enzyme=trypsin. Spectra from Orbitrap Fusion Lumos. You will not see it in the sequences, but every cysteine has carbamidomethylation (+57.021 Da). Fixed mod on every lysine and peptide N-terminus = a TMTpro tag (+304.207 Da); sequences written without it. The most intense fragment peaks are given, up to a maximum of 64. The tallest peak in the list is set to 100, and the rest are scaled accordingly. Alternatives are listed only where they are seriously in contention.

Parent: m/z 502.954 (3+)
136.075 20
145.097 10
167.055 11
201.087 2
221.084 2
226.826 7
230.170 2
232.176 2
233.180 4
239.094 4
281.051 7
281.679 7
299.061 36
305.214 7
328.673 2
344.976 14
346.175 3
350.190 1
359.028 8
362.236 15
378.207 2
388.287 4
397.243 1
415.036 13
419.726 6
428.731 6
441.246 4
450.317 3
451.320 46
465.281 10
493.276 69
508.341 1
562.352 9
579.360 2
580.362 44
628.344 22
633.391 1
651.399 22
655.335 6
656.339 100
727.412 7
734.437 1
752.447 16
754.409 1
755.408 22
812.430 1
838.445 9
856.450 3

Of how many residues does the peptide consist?
Its length is 8 residues.

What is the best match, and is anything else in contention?
GMYVTAQ[+0.9840]K
ID confidence: very strong, 99%

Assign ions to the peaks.
- 451.320: y1 +K
- 580.362: y2 +Q[+0.9840]
- 651.399: y3 +A
- 752.447: y4 +T
- 362.236: b1 +G
- 493.276: b2 +M
- 656.339: b3 +Y
- 755.408: b4 +V
- 856.450: b5 +T
- 562.352: y2-H2O
- 633.391: y3-H2O
- 734.437: y4-H2O
- 838.445: b5-H2O
- 465.281: a2
- 628.344: a3
- 727.412: a4
- 201.087: int. AQ[+0.9840]
- 136.075: immonium Y
- 305.214: cleaved tag

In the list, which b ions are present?
b1, b2, b3, b4 and b5.

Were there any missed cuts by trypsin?
None present.

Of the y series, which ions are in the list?
y1, y2, y3 and y4.